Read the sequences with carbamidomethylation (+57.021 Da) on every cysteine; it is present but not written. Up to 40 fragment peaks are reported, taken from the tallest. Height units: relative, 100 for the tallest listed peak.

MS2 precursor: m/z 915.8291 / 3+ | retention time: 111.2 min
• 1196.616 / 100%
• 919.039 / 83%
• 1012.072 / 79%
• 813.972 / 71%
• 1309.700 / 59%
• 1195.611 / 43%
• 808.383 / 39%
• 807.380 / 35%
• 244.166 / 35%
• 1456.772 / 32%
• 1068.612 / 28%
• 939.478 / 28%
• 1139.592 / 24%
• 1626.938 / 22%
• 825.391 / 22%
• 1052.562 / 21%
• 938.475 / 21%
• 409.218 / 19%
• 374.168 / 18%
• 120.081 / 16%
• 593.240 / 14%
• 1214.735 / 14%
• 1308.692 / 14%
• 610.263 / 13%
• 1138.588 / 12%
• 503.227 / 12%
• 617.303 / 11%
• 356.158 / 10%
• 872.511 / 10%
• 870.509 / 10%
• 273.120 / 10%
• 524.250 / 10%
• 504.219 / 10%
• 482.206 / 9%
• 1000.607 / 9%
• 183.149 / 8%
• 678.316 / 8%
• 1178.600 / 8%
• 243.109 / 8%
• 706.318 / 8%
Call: YGFNQIGEPLPDTVTLKDVITSLPK
How sure: 0.90
Competing matches: n/a
Formula: C126H201N29O39 | Theoretical neutral mass: 2744.4636 Da | Intensity explained: 43% | Bonds covered: 10 of 24 | Source protein: Omega-6 fatty acid desaturase (KIW84_040250, A0A9D4X867) | Residues: 190-214 | Protein's organism: Pisum sativum | Measured neutral mass: 2744.465 Da | Order taken from the database: Y1-N4, G7-E8, P11-V14, T15-L16, D18-L23, P24-K25
Fragment assignments:
* 120.081 = imm. F
* 243.109 = int NQ
* 244.166 = y2
* 482.206 = b4
* 593.240 = b5-NH3
* 610.263 = b5
* 706.318 = b6-NH3
* 813.972 = y15++
* 870.509 = y16++
* 872.511 = y8
* 919.039 = y17++
* 1000.607 = y9
* 1012.072 = y19++
* 1068.612 = y20++
* 1214.735 = y11
* 1626.938 = y15

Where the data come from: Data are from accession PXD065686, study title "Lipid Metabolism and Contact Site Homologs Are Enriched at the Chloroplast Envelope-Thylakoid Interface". The sample material stems from Lathyrus oleraceus. The protein sample was treated with trypsin for digestion. MS used: Orbitrap Eclipse.